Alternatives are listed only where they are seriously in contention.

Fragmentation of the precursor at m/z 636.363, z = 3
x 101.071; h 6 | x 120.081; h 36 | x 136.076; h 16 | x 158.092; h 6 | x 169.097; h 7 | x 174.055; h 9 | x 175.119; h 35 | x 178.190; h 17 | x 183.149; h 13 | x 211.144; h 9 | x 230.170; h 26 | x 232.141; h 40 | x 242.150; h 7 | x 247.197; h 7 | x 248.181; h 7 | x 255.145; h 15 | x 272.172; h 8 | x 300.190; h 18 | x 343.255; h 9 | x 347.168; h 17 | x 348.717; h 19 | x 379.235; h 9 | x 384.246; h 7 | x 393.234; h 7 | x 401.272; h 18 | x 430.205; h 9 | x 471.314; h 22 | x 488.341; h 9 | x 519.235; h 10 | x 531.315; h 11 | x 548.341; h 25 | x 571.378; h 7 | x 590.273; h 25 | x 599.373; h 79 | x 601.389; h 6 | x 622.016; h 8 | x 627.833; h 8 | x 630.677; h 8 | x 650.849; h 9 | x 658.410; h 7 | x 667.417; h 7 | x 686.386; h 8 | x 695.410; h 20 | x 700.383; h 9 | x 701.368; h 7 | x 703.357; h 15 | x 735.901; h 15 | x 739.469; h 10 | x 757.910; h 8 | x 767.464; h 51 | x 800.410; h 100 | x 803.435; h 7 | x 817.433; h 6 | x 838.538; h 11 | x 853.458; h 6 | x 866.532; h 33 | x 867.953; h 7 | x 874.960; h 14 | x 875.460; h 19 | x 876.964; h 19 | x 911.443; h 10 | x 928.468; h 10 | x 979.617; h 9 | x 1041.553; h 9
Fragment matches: 175.119 is y1 +R; 272.172 is y2 +P; 519.235 is y4 +SC[+57.0215]; 590.273 is y5 +A; 703.357 is y6 +L; 800.410 is y7 +P; 928.468 is y8 +Q; 1041.553 is y9 +L; 343.255 is b1 +[+229.1629]-L; 471.314 is b2 +Q; 599.373 is b3 +Q; 767.464 is b5 +PA; 866.532 is b6 +V; 979.617 is b7 +L; 158.092 is y1-NH3; 255.145 is y2-NH3; 911.443 is y8-NH3; 571.378 is a3; 739.469 is a5; 838.538 is a6; 169.097 is internal PA; 183.149 is internal PL-CO; 211.144 is internal PL; 242.150 is internal LQ; 101.071 is Q immonium; 230.170 is tag ion
Candidate sequences:
* [+229.1629]-LQQPAVLQPLASC[+57.0215]PR (firm, 99%)
PTMs: a TMT 6/10/11-plex tag on the N-terminus and carbamidomethylation on C13 | Molecular formula: C81[13C]4H144N23[15N]O23S | Calculated mass: 1906.0661 Da | Backbone bonds with an ion: 12 of 14 | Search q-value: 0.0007 | Protein: Geranylgeranyl transferase type-2 subunit alpha (RABGGTA, Q92696) | Residues: 520-534 | Taxon: Homo sapiens | Neutral mass: 1906.067 Da | Residues the ladder does not order: P4-A5, S12-C13

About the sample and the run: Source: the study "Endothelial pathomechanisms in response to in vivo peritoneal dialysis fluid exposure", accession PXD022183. Taxonomy: Homo sapiens. Enzyme: trypsin. Run on Q Exactive, fragmented with HCD.